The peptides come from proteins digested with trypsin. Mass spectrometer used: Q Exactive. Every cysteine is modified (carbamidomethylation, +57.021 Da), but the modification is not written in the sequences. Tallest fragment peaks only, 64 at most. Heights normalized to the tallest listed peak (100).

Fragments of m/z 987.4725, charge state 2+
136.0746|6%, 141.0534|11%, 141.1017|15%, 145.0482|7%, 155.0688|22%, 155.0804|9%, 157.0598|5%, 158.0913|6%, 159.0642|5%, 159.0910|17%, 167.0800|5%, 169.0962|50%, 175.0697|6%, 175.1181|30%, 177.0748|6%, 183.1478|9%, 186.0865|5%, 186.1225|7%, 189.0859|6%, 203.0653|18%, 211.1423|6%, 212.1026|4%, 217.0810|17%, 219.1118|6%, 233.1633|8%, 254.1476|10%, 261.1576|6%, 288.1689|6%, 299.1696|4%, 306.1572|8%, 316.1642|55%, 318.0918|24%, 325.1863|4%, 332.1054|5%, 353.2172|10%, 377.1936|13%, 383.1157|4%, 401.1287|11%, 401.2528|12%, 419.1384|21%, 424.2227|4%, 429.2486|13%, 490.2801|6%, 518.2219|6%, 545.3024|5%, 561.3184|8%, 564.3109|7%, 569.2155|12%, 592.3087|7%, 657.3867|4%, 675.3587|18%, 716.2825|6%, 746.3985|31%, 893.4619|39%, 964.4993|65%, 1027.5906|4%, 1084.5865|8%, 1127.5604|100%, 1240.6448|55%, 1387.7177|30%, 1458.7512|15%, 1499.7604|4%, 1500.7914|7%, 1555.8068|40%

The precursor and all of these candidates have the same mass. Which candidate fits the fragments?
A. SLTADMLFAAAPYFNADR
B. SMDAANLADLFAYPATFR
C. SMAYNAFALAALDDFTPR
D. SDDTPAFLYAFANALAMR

D
The matched b and y ions number 1 for A, 1 for B, 1 for C and 17 for D.

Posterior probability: 99%
Assignments: 175.1181 (y1) | 306.1572 (y2) | 377.1936 (y3) | 490.2801 (y4) | 561.3184 (y5) | 675.3587 (y6) | 746.3985 (y7) | 893.4619 (y8) | 964.4993 (y9) | 1127.5604 (y10) | 1240.6448 (y11) | 1387.7177 (y12) | 1458.7512 (y13) | 1555.8068 (y14) | 203.0653 (b2) | 318.0918 (b3) | 419.1384 (b4) | 158.0913 (y1-NH3) | 401.1287 (b4-H2O) | 569.2155 (b6-H2O) | 716.2825 (b7-H2O) | 175.0697 (a2) | 141.1017 (int(PA-CO)) | 169.0962 (int(PA)) | 186.0865 (int(AN)) | 189.0859 (int(DT-CO)) | 217.0810 (int(DT)) | 219.1118 (int(AF)) | 233.1633 (int(FL-CO)) | 261.1576 (int(FL)) | 299.1696 (int(NAL)) | 316.1642 (int(PAF)) | 332.1054 (int(DDT)) | 424.2227 (int(FLY)) | 429.2486 (int(PAFL)) | 592.3087 (int(PAFLY)) | 136.0746 (Y immonium)